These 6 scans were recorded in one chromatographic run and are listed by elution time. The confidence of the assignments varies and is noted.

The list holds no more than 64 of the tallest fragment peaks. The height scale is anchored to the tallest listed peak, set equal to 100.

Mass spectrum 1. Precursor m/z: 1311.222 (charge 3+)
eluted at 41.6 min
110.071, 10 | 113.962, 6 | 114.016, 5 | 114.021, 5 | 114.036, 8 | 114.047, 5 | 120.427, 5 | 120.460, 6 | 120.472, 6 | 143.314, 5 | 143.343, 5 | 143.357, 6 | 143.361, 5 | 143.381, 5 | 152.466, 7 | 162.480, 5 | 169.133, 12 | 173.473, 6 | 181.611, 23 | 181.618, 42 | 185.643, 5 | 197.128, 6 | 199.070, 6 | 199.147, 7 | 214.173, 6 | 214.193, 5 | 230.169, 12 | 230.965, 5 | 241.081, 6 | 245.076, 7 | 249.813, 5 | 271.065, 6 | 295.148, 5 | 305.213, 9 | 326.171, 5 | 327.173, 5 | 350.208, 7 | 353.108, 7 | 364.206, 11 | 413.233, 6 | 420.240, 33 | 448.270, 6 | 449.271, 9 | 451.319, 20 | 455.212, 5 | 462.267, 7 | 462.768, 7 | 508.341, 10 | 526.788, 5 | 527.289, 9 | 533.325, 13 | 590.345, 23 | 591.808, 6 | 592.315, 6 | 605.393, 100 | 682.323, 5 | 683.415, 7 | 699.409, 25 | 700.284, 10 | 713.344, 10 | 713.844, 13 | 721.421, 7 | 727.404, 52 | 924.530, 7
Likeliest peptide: [TMTpro]-DLGHPVEEEDELESGDQEDEDDES[Phospho]EDPGK[TMTpro]
Probability: 55%
Other possibilities: [TMTpro]-DLGHPVEEEDELES[Phospho]GDQEDEDDESEDPGK[TMTpro] (30%)
From protein: General vesicular transport factor p115 (USO1, O60763)
Peaks accounted for for the leading candidate:
imm. H 110.071
int(PV-CO) 169.133
int(PV) 197.128
int(ED) 245.076
intact tag 305.213
int(PVE) 326.171
b4++ 364.206
b1 420.240
y1 451.319
int(PVEE) 455.212
b6++ 462.267
b6++ isotope 462.768
y2 508.341
b7++ 526.788
b2 533.325
b3 590.345
y3 605.393
a4 699.409
b10++ 713.344
b10++ isotope 713.844
b4 727.404

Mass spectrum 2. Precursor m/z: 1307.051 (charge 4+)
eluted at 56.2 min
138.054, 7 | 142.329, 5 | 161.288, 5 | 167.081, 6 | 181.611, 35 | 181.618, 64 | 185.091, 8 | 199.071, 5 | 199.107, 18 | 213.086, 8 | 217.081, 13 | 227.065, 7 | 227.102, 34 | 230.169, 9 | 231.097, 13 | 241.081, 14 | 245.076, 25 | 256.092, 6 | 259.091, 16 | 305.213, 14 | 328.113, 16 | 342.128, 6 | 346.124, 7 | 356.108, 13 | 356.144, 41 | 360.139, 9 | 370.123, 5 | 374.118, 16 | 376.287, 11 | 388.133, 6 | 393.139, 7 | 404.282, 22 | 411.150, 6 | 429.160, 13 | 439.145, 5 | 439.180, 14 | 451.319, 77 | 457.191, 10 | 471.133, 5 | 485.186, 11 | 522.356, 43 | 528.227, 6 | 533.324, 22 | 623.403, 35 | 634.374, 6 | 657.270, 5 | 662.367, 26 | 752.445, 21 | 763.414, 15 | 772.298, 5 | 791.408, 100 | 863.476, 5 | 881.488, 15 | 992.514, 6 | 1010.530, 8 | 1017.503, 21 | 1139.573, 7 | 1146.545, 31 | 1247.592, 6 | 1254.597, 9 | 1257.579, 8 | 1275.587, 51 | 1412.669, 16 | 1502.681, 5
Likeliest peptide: [TMTpro]-VEEEPEEEPEETAEDTTEDTEQDEDEEMDVGTDEEEETAK[TMTpro]
Probability: 90%
Monoisotopic mass: 5224.1713 Da
From protein: Endoplasmin (HSP90B1, P14625)
Peaks accounted for:
int(DT-H2O) 199.071
int(EP-CO) 199.107
int(ET-H2O) 213.086
int(DT) 217.081
int(ED-H2O) 227.065
int(EP) 227.102
int(ET) 231.097
int(EE-H2O) 241.081
int(ED) 245.076
int(EE) 259.091
intact tag 305.213
int(EDT-H2O) 328.113
int(EET-H2O) 342.128
int(EDT) 346.124
int(EDE-H2O) 356.108
int(EEP) 356.144
int(EET) 360.139
int(EEE-H2O) 370.123
int(EDE) 374.118
a1 376.287
int(EEE) 388.133
b1 404.282
y1 451.319
int(PEET) 457.191
int(EEEP) 485.186
y2 522.356
int(PEETA) 528.227
b2 533.324
y3 623.403
a3 634.374
int(PEETAE) 657.270
b3 662.367
y4 752.445
a4 763.414
b4 791.408
y5-H2O 863.476
y5 881.488
y6-H2O 992.514
y6 1010.530
b6 1017.503
y7 1139.573
b7 1146.545
a8 1247.592
y8 1254.597
b8-H2O 1257.579
b8 1275.587
y10 1412.669

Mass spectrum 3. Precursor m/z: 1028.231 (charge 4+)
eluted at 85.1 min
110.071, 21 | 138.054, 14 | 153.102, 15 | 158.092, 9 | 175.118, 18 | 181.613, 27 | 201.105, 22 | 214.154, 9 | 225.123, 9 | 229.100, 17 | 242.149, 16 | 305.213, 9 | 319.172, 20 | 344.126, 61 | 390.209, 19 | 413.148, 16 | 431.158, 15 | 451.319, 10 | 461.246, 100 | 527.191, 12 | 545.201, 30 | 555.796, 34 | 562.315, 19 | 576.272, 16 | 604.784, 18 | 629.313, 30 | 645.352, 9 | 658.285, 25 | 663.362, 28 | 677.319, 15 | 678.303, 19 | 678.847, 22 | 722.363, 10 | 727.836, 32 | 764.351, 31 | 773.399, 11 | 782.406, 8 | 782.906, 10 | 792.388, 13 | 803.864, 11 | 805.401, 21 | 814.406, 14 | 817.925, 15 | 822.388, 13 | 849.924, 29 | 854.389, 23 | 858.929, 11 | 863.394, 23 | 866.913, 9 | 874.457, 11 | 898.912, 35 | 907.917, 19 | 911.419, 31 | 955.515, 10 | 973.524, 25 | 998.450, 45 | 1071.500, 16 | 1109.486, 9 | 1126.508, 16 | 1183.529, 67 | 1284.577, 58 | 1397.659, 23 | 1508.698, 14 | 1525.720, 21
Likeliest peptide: [TMTpro]-S[Phospho]TSTPNVHM[Oxidation]VSTTAPMDSNLIQLTGQSFSTDAAGSR
Probability: 30%
Other possibilities: [TMTpro]-STST[Phospho]PNVHM[Oxidation]VSTTAPMDSNLIQLTGQSFSTDAAGSR (25%); [TMTpro]-STS[Phospho]TPNVHM[Oxidation]VSTTAPMDSNLIQLTGQSFSTDAAGSR (25%); [TMTpro]-ST[Phospho]STPNVHM[Oxidation]VSTTAPMDSNLIQLTGQSFSTDAAGSR (15%)
From protein: Serine/threonine-protein kinase A-Raf (ARAF, P10398)
Peaks accounted for for the leading candidate:
imm. H 110.071
y1-NH3 158.092
y1 175.118
int(PM-CO) 201.105
int(IQ-CO) 214.154
int(PM) 229.100
int(IQ) 242.149
intact tag 305.213
y3 319.172
int(PMD) 344.126
y4 390.209
int(PMDS) 431.158
y5 461.246
int(PMDSN) 545.201
b8-H3PO4++ 555.796
b3-H3PO4 562.315
y6 576.272
b8++ 604.784
b9-H3PO4++ 629.313
int(PMDSNL) 658.285
b4-H3PO4 663.362
y7 677.319
b9++ 678.303
b10-H3PO4++ 678.847
b11-H3PO4++ 722.363
b10++ 727.836
y8 764.351
b14-H3PO4++ 858.929
b13-H2O++ 863.394
b6-H3PO4 874.457
b14-H2O++ 898.912
b14++ 907.917
y9 911.419
b7-H3PO4 973.524
y10 998.450
b7 1071.500
y11-NH3 1109.486
y11 1126.508
y12 1183.529
y13 1284.577
y14 1397.659
y15-NH3 1508.698
y15 1525.720

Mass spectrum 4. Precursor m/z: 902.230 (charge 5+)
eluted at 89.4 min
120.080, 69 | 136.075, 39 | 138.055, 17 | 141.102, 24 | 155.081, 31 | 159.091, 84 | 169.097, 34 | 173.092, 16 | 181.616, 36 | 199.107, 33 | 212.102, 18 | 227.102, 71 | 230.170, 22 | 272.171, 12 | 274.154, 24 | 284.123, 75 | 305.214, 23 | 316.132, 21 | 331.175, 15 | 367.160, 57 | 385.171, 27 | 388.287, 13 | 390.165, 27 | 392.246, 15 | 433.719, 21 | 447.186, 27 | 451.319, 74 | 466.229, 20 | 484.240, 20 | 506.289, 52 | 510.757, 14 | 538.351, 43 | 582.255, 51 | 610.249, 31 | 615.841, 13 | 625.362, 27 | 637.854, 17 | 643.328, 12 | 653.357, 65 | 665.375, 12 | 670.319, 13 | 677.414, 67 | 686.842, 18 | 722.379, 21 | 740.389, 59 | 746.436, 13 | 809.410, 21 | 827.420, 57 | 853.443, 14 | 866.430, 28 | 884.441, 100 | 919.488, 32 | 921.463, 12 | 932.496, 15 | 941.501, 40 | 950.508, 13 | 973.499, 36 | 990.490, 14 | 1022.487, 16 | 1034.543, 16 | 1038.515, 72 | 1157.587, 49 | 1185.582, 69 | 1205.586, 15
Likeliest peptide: [TMTpro]-SNFSSGPGFPEYGYPADTVWPAM[Oxidation]EQVSSRPTS[Phospho]PEK[TMTpro]
Probability: 85%
Monoisotopic mass: 4506.1012 Da
From protein: Protein transport protein Sec16A (SEC16A, O15027)
Peaks accounted for:
imm. F 120.080
imm. Y 136.075
int(PA-CO) 141.102
int(GP) 155.081
imm. W 159.091
int(PA) 169.097
int(PT) 199.107
int(GPG) 212.102
int(PE) 227.102
int(PAD) 284.123
intact tag 305.214
int(PAM[Oxidation]) 316.132
int(SSR) 331.175
int(PADT) 385.171
int(PEY) 390.165
b1 392.246
int(PEYG) 447.186
y1 451.319
int(PADTV) 484.240
b2 506.289
int(PEYGY) 610.249
a3 625.362
y9-H3PO4++ 637.854
y8++ 643.328
b3 653.357
int(PADTVW) 670.319
y3 677.414
y9++ 686.842
b4-H2O 722.379
b4 740.389
y4-H3PO4 746.436
b5-H2O 809.410
b5 827.420
b6-H2O 866.430
b6 884.441
y15-H3PO4++ 973.499
y15-CH4SO++ 990.490
y15++ 1022.487
b8 1038.515
a9 1157.587
b9 1185.582

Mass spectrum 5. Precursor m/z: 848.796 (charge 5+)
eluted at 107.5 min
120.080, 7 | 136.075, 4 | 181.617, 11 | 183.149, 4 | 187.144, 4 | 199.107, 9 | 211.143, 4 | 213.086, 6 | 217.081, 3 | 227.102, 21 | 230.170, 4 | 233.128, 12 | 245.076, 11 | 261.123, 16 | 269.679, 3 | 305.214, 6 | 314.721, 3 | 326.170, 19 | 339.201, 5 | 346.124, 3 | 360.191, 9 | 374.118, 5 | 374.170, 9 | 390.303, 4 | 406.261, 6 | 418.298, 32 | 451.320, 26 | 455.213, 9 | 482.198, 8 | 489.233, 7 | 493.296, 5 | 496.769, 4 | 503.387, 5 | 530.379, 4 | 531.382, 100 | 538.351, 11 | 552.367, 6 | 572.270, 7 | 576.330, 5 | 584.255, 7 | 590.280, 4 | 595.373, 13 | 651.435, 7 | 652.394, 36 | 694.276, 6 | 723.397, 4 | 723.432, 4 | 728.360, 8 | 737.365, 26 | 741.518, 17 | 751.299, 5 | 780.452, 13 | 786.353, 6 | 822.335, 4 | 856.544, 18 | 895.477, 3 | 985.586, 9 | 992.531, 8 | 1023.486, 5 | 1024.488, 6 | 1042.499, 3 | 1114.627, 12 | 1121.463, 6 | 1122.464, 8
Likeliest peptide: [TMTpro]-LIPLDEEC[Carbamidomethyl]SMDETPYVETLEPGGSGGS[Phospho]PDGAGGSK[TMTpro]
Probability: 65%
Other possibilities: [TMTpro]-LIPLDEEC[Carbamidomethyl]SMDETPYVETLEPGGS[Phospho]GGSPDGAGGSK[TMTpro] (20%)
From protein: Serine/threonine-protein phosphatase 1 regulatory subunit 10 (PPP1R10, Q96QC0)
Peaks accounted for for the leading candidate:
imm. Y 136.075
int(IP-CO) 183.149
int(TP) 199.107
int(IP) 211.143
int(PD) 213.086
int(DE-CO) 217.081
int(EP) 227.102
int(PY-CO) 233.128
int(DE) 245.076
int(PY) 261.123
y2++ 269.679
intact tag 305.214
int(PLD) 326.170
int(DET) 346.124
int(PYV) 360.191
int(DEE) 374.118
a1 390.303
b1 418.298
y1 451.320
int(PLDE) 455.213
int(PYVE) 489.233
y8++ 496.769
a2 503.387
b2 531.382
y2 538.351
int(PLDEE) 584.255
int(PYVET) 590.280
y3 595.373
y4 652.394
y5 723.432
y15-H3PO4++ 737.365
b4 741.518
y6 780.452
y15++ 786.353
b5 856.544
y7 895.477
b6 985.586
y8 992.531
b7 1114.627

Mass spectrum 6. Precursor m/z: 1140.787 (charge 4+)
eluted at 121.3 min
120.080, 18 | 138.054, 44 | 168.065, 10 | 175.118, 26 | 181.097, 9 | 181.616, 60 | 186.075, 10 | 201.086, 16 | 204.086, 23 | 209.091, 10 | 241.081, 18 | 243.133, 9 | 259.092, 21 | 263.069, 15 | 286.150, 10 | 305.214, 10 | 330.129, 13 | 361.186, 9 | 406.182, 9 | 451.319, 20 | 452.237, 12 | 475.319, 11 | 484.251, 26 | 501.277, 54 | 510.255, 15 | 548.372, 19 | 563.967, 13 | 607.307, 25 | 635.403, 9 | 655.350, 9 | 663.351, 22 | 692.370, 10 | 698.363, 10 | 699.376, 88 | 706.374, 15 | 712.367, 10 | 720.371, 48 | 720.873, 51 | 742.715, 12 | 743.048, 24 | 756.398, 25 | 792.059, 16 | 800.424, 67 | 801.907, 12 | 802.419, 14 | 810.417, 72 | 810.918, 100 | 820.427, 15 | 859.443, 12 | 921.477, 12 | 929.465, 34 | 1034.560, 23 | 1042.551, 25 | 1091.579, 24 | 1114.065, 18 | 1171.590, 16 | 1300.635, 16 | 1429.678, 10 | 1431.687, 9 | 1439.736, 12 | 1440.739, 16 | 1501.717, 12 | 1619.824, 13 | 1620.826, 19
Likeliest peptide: [TMTpro]-GLGC[Carbamidomethyl]QTLGPHNPT[Phospho]PPPSLDM[Oxidation]FAEELAEEELETPTPTQR
Probability: 85%
Monoisotopic mass: 4559.1198 Da
From protein: CD2 antigen cytoplasmic tail-binding protein 2 (CD2BP2, O95400)
Peaks accounted for:
imm. F 120.080
y1 175.118
int(AE) 201.086
int(EE-H2O) 241.081
int(EL) 243.133
int(EE) 259.092
int(DM[Oxidation]) 263.069
y2-NH3 286.150
intact tag 305.214
int(AEE) 330.129
int(GPHN) 406.182
b2 475.319
y4-NH3 484.251
y4 501.277
int(PPSLD) 510.255
int(PPPSLD) 607.307
b10++ 663.351
b4 692.370
y6 699.376
b11++ 720.371
b11++ isotope 720.873
y7 800.424
b5-H2O 802.419
b13-H3PO4++ 810.417
b13-H3PO4++ isotope 810.918
b5 820.427
b6 921.477
y8 929.465
b7 1034.560
y9 1042.551
b8 1091.579
y10 1171.590
y11 1300.635
y12 1429.678
b11 1439.736
b11 isotope 1440.739
b13-H3PO4 1619.824
b13-H3PO4 isotope 1620.826

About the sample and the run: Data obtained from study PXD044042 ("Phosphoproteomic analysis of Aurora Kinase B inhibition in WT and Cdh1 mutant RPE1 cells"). The sample was sourced from Homo sapiens. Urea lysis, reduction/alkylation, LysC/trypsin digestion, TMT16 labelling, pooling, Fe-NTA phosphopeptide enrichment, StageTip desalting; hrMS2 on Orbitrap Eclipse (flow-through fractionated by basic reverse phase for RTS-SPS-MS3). Sample conditions: strain: RPE1; material: cells; tmt mix: wild type and Cdh1 mutant, barasertib and untreated. Digestion was done with trypsin. Fragmentation by HCD; spectra measured on Orbitrap Eclipse.